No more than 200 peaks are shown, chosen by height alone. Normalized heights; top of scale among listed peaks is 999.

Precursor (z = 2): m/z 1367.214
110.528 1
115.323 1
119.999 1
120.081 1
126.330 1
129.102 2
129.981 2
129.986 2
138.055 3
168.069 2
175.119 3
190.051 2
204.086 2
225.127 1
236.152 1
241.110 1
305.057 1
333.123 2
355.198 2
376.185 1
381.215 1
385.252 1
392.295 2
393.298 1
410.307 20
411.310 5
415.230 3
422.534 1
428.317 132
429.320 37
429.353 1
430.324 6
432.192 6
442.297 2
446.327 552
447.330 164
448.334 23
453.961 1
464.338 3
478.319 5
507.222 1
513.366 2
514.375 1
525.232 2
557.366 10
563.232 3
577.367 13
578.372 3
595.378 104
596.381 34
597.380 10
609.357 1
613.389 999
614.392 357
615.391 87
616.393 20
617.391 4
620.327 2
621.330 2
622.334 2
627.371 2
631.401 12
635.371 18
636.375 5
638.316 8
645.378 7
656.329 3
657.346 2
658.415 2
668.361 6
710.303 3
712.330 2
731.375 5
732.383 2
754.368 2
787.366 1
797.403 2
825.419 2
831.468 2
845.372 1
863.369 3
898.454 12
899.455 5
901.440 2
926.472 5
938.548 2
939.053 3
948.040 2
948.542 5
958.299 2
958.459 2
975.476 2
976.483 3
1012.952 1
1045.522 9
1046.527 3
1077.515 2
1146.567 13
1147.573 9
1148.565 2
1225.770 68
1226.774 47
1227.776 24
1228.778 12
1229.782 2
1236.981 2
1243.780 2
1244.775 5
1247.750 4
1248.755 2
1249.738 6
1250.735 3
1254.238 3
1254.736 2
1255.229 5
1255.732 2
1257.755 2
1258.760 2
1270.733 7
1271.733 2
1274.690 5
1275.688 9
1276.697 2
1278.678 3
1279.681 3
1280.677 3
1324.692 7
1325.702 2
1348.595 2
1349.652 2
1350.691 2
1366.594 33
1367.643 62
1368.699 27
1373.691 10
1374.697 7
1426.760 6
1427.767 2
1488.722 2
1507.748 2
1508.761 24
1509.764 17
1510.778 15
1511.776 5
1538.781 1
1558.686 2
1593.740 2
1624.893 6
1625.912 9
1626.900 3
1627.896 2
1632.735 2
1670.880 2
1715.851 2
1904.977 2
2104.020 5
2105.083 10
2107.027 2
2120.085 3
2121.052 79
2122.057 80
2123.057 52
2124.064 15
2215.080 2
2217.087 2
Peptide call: DALKGKYIENLDNITFTESFLSSK (weak)
Measured neutral mass: 2732.413 Da
What each peak is: 120.08 = imm. F, 129.10 = y1-H2O, 668.36 = y6, 797.40 = y7, 898.45 = y8, 899.46 = y8+i, 1045.52 = y9, 1046.53 = y9+i, 1146.57 = y10, 1147.57 = y10+i, 1373.69 = y12, 1374.70 = y12+i, 1488.72 = y13, 1670.88 = b15-H2O, 1715.85 = y15, 2104.02 = y18-NH3, 2121.05 = y18, 2122.06 = y18+i, 2123.06 = y18+2i, 2124.06 = y18+3i

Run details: The biological material was derived from Homo sapiens. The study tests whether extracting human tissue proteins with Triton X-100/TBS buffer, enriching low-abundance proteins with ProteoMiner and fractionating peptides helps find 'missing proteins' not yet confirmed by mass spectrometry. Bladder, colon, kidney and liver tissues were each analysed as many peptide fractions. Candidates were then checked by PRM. Sample details: material: bladder tissue; method: LC-MS/MS, Q Exactive HF. Protein digestion was performed with trypsin. Fragmentation type: HCD.